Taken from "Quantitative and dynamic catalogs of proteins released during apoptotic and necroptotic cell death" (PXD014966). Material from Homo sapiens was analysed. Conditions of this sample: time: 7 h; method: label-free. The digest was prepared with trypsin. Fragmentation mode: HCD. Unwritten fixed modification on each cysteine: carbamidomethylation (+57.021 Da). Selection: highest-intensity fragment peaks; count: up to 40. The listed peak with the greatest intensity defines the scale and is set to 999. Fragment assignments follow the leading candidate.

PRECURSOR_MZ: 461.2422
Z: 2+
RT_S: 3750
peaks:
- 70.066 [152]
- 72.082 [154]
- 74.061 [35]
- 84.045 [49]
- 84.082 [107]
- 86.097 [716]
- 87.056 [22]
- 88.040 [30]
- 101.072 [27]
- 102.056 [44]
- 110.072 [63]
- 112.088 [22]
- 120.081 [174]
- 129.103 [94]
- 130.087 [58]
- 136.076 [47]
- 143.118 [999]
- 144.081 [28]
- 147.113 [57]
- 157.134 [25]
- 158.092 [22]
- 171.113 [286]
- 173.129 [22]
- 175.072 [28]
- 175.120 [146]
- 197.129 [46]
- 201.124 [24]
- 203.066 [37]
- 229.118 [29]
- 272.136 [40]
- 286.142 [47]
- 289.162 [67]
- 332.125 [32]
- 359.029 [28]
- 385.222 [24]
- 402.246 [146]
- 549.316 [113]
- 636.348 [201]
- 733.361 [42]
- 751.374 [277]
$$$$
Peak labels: 175.120 = y1 +R, 289.162 = y2 +N, 402.246 = y3 +L, 549.316 = y4 +F, 636.348 = y5 +S, 751.374 = y6 +D, 171.113 = b2 +GL, 286.142 = b3 +D, 158.092 = y1-NH3, 272.136 = y2-NH3, 385.222 = y3-NH3, 733.361 = y6-H2O, 143.118 = a2, 175.072 = internal-DS-CO, 201.124 = internal-LD-CO, 203.066 = internal-DS, 229.118 = internal-LD, 86.097 = immonium L/I, 87.056 = immonium N, 88.040 = immonium D, 112.088 = immonium R-NH3, 120.081 = immonium F
Sequences that fit:
  GLDSFLNR - 99%
Modified residues: none
Calculated mass: 920.4716 Da
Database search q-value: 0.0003
Protein: Serine/threonine-protein phosphatase 1 regulatory subunit 10 (PPP1R10, Q96QC0)
Measured neutral mass: 920.470 Da
Order taken from the database: G1-L2